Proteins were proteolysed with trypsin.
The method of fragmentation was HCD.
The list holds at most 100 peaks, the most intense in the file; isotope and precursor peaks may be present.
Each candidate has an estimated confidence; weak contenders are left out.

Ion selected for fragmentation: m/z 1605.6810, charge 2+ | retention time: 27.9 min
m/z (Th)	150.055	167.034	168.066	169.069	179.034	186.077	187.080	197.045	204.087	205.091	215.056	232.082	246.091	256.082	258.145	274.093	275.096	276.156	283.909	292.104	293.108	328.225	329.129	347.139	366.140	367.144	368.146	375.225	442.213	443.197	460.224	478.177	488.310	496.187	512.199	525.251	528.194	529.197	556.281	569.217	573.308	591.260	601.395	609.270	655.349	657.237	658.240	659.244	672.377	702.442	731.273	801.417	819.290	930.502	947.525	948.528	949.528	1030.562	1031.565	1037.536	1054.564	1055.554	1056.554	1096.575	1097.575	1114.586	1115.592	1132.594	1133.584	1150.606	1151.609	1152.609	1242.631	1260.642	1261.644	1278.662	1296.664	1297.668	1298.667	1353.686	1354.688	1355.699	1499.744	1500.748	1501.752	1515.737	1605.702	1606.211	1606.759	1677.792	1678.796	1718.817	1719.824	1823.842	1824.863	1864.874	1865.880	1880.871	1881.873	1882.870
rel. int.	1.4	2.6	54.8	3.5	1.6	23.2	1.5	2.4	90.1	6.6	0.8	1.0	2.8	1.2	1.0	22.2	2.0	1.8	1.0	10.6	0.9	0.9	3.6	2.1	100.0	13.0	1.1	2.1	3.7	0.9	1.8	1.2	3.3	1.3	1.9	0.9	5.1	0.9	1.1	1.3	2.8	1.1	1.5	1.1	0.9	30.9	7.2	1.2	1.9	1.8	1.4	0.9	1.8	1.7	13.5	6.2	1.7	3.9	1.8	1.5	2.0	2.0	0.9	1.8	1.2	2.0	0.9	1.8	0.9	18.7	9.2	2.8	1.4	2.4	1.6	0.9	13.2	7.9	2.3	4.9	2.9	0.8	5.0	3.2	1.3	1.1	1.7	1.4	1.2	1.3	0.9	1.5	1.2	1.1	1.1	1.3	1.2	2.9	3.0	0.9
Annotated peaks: y2 = 276.156, y3 = 375.225, y4 = 488.310, y5 = 601.395, y6 = 702.442, b2 = 246.091, b3 = 347.139, b4 = 460.224, b5 = 573.308, b6 = 672.377, y2-H2O = 258.145, b3-H2O = 329.129, b4-H2O = 442.213, b5-NH3 = 556.281, ox HexNAc-2H2O = 168.066, ox HexNAc-H2O = 186.077, ox HexNAc = 204.087, ox NeuAc-H2O = 274.093, ox NeuAc = 292.104, ox HexHexNAc = 366.140, ox HexHexNAcFuc = 512.199, ox Hex2HexNAc = 528.194, ox HexHexNAcNeuAc = 657.237, Y0 = 947.525, Y1 = 1150.606, Y1+Fuc = 1296.664, Y2 = 1353.686, Y2+Fuc = 1499.744, Y3 = 1515.737, Y4 = 1677.792, TLL internal = 328.225, ox HexNAc-2H2O isotope = 169.069, ox HexNAc-H2O isotope = 187.080, ox HexNAc isotope = 205.091, ox NeuAc-H2O isotope = 275.096, ox NeuAc isotope = 293.108, ox HexHexNAc isotope = 367.144, ox HexHexNAc 2nd isotope = 368.146, ox Hex2HexNAc isotope = 529.197, ox HexHexNAcNeuAc isotope = 658.240, ox HexHexNAcNeuAc 2nd isotope = 659.244, Y0 isotope = 948.528, Y0 2nd isotope = 949.528, Y1 isotope = 1151.609, Y1 2nd isotope = 1152.609, Y1+Fuc isotope = 1297.668, Y1+Fuc 2nd isotope = 1298.667, Y2 isotope = 1354.688, Y2 2nd isotope = 1355.699, Y2+Fuc isotope = 1500.748, Y2+Fuc 2nd isotope = 1501.752, Y4 isotope = 1678.796
Likeliest peptide: N[Glycan:HexNAc5Hex5Fuc1NeuAc1]MTLLVEK
Probability: 0.90
Alternative assignments: nothing close
Molecular formula: C128H216N16O75S
Calculated mass: 3209.3301 Da
Mass error: +5.4 ppm
Cleavages seen: 5 of 7
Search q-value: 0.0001